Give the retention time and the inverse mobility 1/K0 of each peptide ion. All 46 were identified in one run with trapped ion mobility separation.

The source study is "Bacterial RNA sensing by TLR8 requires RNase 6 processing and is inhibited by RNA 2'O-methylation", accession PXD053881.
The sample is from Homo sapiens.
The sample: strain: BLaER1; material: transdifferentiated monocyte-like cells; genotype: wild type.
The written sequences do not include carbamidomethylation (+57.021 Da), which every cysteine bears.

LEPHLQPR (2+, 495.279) RT 12.0 min; 1/K0 = 0.839
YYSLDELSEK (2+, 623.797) RT 48.6 min; 1/K0 = 0.934
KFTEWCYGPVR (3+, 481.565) RT 44.2 min; 1/K0 = 0.783
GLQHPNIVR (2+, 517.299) RT 14.1 min; 1/K0 = 0.866
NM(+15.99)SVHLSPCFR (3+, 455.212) RT 29.0 min; 1/K0 = 0.769
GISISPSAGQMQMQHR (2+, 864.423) RT 36.6 min; 1/K0 = 1.154
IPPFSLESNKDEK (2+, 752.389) RT 37.5 min; 1/K0 = 1.057
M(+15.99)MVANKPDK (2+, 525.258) RT 3.1 min; 1/K0 = 0.835
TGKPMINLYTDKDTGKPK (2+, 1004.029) RT 19.9 min; 1/K0 = 1.146
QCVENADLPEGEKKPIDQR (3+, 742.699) RT 21.0 min; 1/K0 = 0.890
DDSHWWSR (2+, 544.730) RT 31.5 min; 1/K0 = 0.867
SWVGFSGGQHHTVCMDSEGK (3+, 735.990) RT 34.9 min; 1/K0 = 0.919
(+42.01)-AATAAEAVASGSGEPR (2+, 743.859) RT 51.0 min; 1/K0 = 1.088
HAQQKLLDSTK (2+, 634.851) RT 2.9 min; 1/K0 = 0.943
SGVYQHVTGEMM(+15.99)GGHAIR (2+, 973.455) RT 22.8 min; 1/K0 = 1.122
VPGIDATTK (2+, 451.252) RT 17.0 min; 1/K0 = 0.773
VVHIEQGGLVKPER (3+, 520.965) RT 21.4 min; 1/K0 = 0.839
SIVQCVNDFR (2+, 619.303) RT 47.9 min; 1/K0 = 0.928
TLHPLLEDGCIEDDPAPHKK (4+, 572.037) RT 34.6 min; 1/K0 = 0.834
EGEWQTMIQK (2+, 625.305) RT 45.9 min; 1/K0 = 0.916
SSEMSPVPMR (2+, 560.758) RT 26.7 min; 1/K0 = 0.870
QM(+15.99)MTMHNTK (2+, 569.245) RT 3.0 min; 1/K0 = 0.875
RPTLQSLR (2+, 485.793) RT 13.3 min; 1/K0 = 0.847
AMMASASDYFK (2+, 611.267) RT 50.1 min; 1/K0 = 0.943
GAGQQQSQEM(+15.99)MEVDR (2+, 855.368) RT 15.7 min; 1/K0 = 1.028
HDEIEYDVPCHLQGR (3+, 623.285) RT 36.1 min; 1/K0 = 0.883
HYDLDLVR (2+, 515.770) RT 35.9 min; 1/K0 = 0.855
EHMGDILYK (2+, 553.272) RT 26.8 min; 1/K0 = 0.872
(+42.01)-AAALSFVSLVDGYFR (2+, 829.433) RT 44.0 min; 1/K0 = 1.090
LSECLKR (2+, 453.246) RT 7.6 min; 1/K0 = 0.777
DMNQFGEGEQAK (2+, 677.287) RT 21.3 min; 1/K0 = 0.940
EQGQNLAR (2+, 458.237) RT 6.1 min; 1/K0 = 0.816
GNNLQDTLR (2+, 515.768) RT 20.2 min; 1/K0 = 0.864
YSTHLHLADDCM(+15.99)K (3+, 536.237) RT 16.5 min; 1/K0 = 0.818
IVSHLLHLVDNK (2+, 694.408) RT 39.6 min; 1/K0 = 0.989
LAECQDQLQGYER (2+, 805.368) RT 30.6 min; 1/K0 = 1.021
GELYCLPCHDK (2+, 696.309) RT 28.2 min; 1/K0 = 0.973
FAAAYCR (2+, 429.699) RT 14.3 min; 1/K0 = 0.772
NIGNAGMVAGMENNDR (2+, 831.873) RT 37.3 min; 1/K0 = 1.013
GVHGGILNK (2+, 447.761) RT 9.6 min; 1/K0 = 0.784
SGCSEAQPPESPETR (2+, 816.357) RT 12.9 min; 1/K0 = 1.005
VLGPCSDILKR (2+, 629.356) RT 35.8 min; 1/K0 = 0.963
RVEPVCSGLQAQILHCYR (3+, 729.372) RT 50.6 min; 1/K0 = 0.969
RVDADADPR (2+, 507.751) RT 5.5 min; 1/K0 = 0.853
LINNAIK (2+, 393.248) RT 13.8 min; 1/K0 = 0.769
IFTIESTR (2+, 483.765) RT 34.7 min; 1/K0 = 0.831